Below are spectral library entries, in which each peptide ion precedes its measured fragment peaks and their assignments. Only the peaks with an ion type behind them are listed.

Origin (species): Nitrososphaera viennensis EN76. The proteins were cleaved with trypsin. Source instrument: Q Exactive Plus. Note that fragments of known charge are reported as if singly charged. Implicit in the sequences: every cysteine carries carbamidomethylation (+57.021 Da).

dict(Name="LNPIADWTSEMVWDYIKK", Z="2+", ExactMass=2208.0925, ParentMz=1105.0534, data={228.134: (474, "b2"), 275.208: (149, "y2"), 282.180: (207, "PIA internal"), 325.187: (404, "b3"), 388.293: (33, "y3"), 397.207: (483, "PIAD internal"), 410.277: (179, "a4"), 438.271: (73, "b4"), 492.279: (30, "b5-NH3"), 551.356: (223, "y4"), 583.286: (73, "PIADW internal"), 666.379: (70, "y5"), 684.339: (55, "PIADWT internal"), 810.412: (51, "b7"), 852.456: (222, "y6"), 886.424: (61, "y14++"), 951.527: (71, "y7"), 1082.567: (66, "y8"), 1298.647: (348, "y10"), 1399.691: (694, "y11"), 1585.788: (170, "y12"), 1700.808: (389, "y13"), 1771.841: (864, "y14"), 1981.977: (999, "y16")})
Match confidence: 99%

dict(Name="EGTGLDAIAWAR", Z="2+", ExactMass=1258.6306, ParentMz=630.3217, data={102.055: (102, "a1"), 143.118: (36, "GL-CO internal"), 159.076: (35, "a2"), 169.061: (60, "b2-H2O"), 171.113: (32, "GL internal"), 175.119: (203, "y1"), 187.071: (127, "b2"), 246.157: (189, "y2"), 270.109: (116, "b3-H2O"), 286.140: (29, "GLD internal"), 327.129: (304, "b4-H2O"), 387.190: (24, "TGLD internal"), 432.234: (179, "y3"), 440.215: (41, "b5-H2O"), 458.221: (21, "b5"), 503.273: (556, "y4"), 555.239: (82, "b6-H2O"), 616.357: (297, "y5"), 626.274: (45, "b7-H2O"), 687.393: (445, "y6"), 802.419: (999, "y7"), 915.499: (205, "y8"), 972.527: (251, "y9")})
Match confidence: 99%